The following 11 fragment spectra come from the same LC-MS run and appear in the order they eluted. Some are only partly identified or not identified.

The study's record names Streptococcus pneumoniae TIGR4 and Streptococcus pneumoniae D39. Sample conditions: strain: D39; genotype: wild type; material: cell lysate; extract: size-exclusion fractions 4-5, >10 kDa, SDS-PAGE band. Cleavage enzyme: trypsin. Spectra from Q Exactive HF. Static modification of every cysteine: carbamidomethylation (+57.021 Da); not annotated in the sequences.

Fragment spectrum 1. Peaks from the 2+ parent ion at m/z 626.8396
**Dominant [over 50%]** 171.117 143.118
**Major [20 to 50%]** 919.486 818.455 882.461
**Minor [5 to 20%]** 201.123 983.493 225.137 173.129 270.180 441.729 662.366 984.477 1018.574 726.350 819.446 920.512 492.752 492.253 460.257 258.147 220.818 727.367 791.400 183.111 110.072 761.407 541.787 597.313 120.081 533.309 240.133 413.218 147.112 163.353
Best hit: AVVTGVEM[Oxidation]FRK
Probability correct: 99%
Lower-ranked matches: none found
Fragment annotation:
147.112  y_1
597.313  y_4
726.350  y_5
413.218  y_6²⁺
882.461  y_7
441.729  y_7²⁺
983.493  y_8
492.253  y_8²⁺
541.787  y_9²⁺
270.180  b_3
818.455  y_7-CH4SO
143.118  a_2
240.133  int VTG-H2O
258.147  int VTG
120.081  immonium F
492.752  y_8²⁺ 13C

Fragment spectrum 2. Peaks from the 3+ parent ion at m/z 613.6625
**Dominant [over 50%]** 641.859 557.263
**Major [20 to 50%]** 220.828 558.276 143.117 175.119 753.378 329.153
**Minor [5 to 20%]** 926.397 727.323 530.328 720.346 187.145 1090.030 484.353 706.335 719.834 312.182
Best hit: RGDIDPVIGRDDEIIR
Probability correct: 90%
Lower-ranked matches: none found
Fragment annotation:
175.119  y_1
530.328  y_4
641.859  y_11²⁺
329.153  b_3
557.263  b_5
753.378  b_7
719.834  b_13²⁺

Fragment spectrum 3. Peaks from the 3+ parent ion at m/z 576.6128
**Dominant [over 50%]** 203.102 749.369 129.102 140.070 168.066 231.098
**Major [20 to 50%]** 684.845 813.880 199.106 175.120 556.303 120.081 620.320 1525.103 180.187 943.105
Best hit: TEEEEFREIYNIR
Probability correct: 90%
Lower-ranked matches: none found
Fragment annotation:
175.120  y_1
620.320  y_9²⁺
684.845  y_10²⁺
749.369  y_11²⁺
813.880  y_12²⁺
231.098  b_2
203.102  a_2
120.081  immonium F

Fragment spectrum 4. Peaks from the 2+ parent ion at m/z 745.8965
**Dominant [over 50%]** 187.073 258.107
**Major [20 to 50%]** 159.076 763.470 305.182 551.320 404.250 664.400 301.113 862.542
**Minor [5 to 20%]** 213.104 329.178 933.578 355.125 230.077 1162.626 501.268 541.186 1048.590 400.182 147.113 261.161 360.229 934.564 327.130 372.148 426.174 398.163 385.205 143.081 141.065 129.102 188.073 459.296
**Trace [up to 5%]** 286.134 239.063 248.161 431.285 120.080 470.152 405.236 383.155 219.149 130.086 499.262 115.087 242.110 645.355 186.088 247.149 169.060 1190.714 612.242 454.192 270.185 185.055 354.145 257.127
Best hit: DAAANDAVVLFVGTK
Probability correct: 99%
Lower-ranked matches: none found
Fragment annotation:
147.113  y_1
248.161  y_2
305.182  y_3
404.250  y_4
551.320  y_5
664.400  y_6
763.470  y_7
862.542  y_8
933.578  y_9
187.073  b_2
258.107  b_3
129.102  y_1-H2O
130.086  y_1-NH3
169.060  b_2-H2O
541.186  b_6-NH3
159.076  a_2
115.087  int AA-CO
143.081  int AA
186.088  int AN
230.077  int ND
261.161  int LF
301.113  int AND
360.229  int VLF
372.148  int AAND
400.182  int NDAV
459.296  int VVLF
120.080  immonium F

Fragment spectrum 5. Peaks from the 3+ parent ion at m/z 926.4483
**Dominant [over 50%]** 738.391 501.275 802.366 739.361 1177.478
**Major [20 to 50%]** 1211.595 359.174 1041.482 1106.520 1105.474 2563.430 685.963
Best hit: NMITGAAQM[Oxidation]DGAILVVASTDGPM[Oxidation]PQTR
Probability correct: 50%
Lower-ranked matches: NM[Oxidation]ITGAAQMDGAILVVASTDGPM[Oxidation]PQTR (prob. 5%)
Positional isomers that this scan does not fully resolve.
Fragment annotation (top candidate):
501.275  y_4
1105.474  y_10
359.174  b_3
1177.478  b_12
738.391  y_7-CH4SO
1211.595  y_12-CH4SO

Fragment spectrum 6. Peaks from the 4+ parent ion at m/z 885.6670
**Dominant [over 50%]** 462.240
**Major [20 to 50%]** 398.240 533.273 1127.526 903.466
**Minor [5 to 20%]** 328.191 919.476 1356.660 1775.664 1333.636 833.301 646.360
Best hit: TVVFNTNHDVLDGTETVISGASCTTNCLAPM[Oxidation]AK
Probability correct: 60%
Lower-ranked matches: none found
Fragment annotation:
462.240  y_4
533.273  y_5
646.360  y_6
1127.526  b_10
398.240  y_4-CH4SO

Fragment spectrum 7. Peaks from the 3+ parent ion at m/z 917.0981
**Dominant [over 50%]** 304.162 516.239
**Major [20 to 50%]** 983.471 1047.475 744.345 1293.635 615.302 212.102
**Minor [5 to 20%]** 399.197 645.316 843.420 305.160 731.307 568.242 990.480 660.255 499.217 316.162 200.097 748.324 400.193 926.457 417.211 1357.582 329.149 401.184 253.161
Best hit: AGAEAANYPFATIDPNVGM[Oxidation]VEVPDER
Probability correct: 90%
Lower-ranked matches: none found
Fragment annotation:
304.162  y_2
516.239  y_4
615.302  y_5
744.345  y_6
843.420  y_7
1047.475  y_9
329.149  b_4
748.324  b_8
401.184  y_3-H2O
499.217  y_4-NH3
926.457  y_8-CH4SO
983.471  y_9-CH4SO
1293.635  y_12-CH4SO
568.242  b_7-NH3
731.307  b_8-NH3
212.102  int PN
316.162  int PFA
417.211  int PFAT

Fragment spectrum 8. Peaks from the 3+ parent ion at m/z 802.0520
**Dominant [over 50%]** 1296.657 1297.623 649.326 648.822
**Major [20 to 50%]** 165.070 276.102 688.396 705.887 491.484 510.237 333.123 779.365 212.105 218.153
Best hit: M[Oxidation]QGFDTLWLPGMDHAGIATQAK
Probability correct: 60%
Lower-ranked matches: none found
Fragment annotation:
218.153  y_2
688.396  y_7
1296.657  y_13
648.822  y_13²⁺
276.102  b_2
333.123  b_3
212.105  b_2-CH4SO
649.326  y_13²⁺ 13C

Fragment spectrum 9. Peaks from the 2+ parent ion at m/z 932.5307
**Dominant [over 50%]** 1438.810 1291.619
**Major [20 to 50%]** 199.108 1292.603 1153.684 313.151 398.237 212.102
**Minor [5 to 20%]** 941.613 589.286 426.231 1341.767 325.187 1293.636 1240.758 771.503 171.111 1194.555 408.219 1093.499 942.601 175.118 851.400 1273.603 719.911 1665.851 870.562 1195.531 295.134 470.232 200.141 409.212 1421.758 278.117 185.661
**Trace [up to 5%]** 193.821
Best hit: TPNLPTSPDAVVIVATLR
Probability correct: 99%
Lower-ranked matches: none found
Fragment annotation:
175.118  y_1
771.503  y_7
870.562  y_8
941.613  y_9
1153.684  y_11
1341.767  y_13
1438.810  y_14
719.911  y_14²⁺
199.108  b_2
313.151  b_3
426.231  b_4
295.134  b_3-H2O
408.219  b_4-H2O
409.212  b_4-NH3
171.111  a_2
398.237  a_4
212.102  int PN
325.187  int PNL

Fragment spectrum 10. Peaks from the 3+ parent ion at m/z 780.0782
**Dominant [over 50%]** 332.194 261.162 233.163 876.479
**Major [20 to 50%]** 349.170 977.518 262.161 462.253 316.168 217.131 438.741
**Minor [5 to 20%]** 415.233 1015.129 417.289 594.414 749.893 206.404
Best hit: FIAIPTTSGTGSEVTPFAVISDK
Probability correct: 90%
Lower-ranked matches: none found
Fragment annotation:
349.170  y_3
462.253  y_4
876.479  y_8
438.741  y_8²⁺
977.518  y_9
261.162  b_2
332.194  b_3
233.163  a_2
415.233  int PFAV

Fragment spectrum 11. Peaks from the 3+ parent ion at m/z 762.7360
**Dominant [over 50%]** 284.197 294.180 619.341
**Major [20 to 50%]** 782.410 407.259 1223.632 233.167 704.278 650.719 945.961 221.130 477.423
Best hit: LGIIFTDTDSALKEYPDLFK
Probability correct: 90%
Lower-ranked matches: none found
Fragment annotation:
294.180  y_2
407.259  y_3
619.341  y_5
782.410  y_6
284.197  b_3